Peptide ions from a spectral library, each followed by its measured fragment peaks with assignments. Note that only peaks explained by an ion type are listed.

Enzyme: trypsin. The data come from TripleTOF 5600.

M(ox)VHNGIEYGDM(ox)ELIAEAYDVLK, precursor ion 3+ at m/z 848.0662
BEGIN PEAKS
136.073  4 <imm(Y)>
147.115  5 <y1>
277.085  4 <internal M(ox)E>
320.089  4 <internal GDM(ox)>
474.298  9 <y4>
566.740  4 <b10²⁺>
637.358  7 <y5>
668.315  10 <b6>
704.783  18 <b12²⁺>
708.388  28 <y6>
752.322  5 <b13-H2O²⁺>
797.357  26 <b7>
809.356  6 <b14-NH3²⁺>
817.865  13 <b14²⁺>
837.438  31 <y7>
842.052  4 <precursor-H2O³⁺>
853.375  5 <b15²⁺>
908.471  100 <y8>
960.436  15 <b8>
1021.557  46 <y9>
1133.481  6 <b20-NH3²⁺>
1134.642  14 <y10>
1263.679  5 <y11>
1408.533  7 <b12>
1521.633  29 <b13>
END PEAKS
Est. probability: 0.99

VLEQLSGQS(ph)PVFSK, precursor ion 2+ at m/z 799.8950
BEGIN PEAKS
185.165  6 <a2>
213.158  6 <b2>
234.145  7 <y2>
240.098  4 <internal EQ-H2O>
243.134  2 <internal LE>
258.108  4 <internal EQ>
342.202  5 <b3>
353.183  3 <internal LEQ-H2O>
371.193  6 <internal LEQ>
381.213  14 <y3>
470.262  6 <b4>
484.276  2 <internal LEQL>
577.334  18 <y5>
583.345  9 <b5>
646.358  5 <y6-H3PO4>
652.360  2 <b6-H2O>
670.368  3 <b6>
744.337  8 <y6>
831.437  6 <y8-H3PO4>
855.456  3 <b8>
918.470  17 <y9-H3PO4>
924.477  3 <b9-H3PO4>
929.416  18 <y8>
998.443  2 <y9-H2O>
1016.445  33 <y9>
1031.555  8 <y10-H3PO4>
1129.524  11 <y10>
1218.584  3 <b11>
1240.563  6 <y11-NH3>
1267.681  2 <b12-H3PO4>
1288.669  3 <y12-H3PO4>
1365.651  4 <b12>
1368.630  2 <y12-H2O>
1386.626  6 <y12>
1598.785  100 <precursor>
END PEAKS
Est. probability: 0.99